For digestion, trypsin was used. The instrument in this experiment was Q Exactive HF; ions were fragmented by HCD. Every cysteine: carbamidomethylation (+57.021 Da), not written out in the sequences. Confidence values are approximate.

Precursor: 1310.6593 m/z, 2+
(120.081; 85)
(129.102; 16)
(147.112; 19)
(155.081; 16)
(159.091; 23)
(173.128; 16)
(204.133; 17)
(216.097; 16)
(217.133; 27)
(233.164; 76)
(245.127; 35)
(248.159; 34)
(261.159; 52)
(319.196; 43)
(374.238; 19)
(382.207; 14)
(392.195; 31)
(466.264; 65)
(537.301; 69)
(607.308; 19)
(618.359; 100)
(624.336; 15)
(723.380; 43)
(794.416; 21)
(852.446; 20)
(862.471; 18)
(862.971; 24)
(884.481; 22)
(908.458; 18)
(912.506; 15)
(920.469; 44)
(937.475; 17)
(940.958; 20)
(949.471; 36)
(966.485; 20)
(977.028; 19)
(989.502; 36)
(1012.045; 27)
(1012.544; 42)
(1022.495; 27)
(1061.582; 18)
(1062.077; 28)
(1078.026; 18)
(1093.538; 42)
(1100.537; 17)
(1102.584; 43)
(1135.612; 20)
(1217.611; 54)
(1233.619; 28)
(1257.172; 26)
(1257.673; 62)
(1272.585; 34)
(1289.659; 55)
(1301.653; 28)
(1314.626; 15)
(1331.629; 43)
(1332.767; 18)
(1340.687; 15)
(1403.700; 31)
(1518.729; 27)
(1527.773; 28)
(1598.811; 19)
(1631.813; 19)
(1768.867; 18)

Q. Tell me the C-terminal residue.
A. It is lysine (K).

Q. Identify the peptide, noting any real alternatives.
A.
* GPLENLLDHLDNPVANNAWAFATK (confidence 99%)

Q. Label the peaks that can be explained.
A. 120.081 immonium F, 537.301 y5, 466.264 y4, 1289.659 y12, 1217.611 b11, 723.380 y6, 319.196 y3, 1102.584 b10, 1093.538 y10, 989.502 b9, 949.471 b18++, 248.159 y2, 1403.700 y13, 1527.773 b14, 1301.653 parent-H2O++, 1233.619 y22++, 1022.495 y9, 1518.729 y14, 159.091 immonium W, 794.416 y7, 852.446 b8, 940.958 b18-NH3++, 1631.813 y15, 147.112 y1, 607.308 b6-NH3, 1598.811 b15, 1768.867 y16, 1078.026 b20++, 908.458 y8, 129.102 y1-H2O, 155.081 b2, 624.336 b6, 1314.626 b12-NH3, 382.207 int NPVA

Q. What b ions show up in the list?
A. b2, b6, b8, b9, b10, b11, b14, b15, b18 and b20.